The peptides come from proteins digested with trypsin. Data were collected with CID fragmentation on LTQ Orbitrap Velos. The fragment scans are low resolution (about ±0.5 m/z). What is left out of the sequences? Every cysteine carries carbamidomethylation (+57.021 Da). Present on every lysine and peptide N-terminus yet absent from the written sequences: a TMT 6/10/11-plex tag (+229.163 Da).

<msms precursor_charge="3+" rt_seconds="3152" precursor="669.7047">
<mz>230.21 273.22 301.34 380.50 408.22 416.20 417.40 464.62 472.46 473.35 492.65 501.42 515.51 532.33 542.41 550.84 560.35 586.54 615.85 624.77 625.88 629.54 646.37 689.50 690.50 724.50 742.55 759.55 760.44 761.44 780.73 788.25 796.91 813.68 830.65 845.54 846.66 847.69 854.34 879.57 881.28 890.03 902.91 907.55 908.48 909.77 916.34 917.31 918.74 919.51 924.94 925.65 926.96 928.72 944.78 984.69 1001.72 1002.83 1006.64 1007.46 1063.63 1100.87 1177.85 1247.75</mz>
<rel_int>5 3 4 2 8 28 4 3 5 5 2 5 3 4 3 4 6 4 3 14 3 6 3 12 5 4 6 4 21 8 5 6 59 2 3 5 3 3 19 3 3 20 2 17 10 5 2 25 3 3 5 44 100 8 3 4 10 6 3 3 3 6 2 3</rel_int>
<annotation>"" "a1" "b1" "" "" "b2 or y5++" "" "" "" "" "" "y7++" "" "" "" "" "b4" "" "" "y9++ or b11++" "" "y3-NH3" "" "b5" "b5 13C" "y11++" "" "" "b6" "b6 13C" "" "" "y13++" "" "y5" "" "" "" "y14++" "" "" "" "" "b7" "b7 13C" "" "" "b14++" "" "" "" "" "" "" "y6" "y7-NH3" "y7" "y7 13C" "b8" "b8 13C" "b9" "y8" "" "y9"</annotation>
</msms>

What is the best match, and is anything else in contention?
ADGSEAFVGNALNKR, 0.99

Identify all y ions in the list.
y5, y6, y7, y8, y9, y11, y13 and y14.

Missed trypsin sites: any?
The number of missed sites is 1: after K14.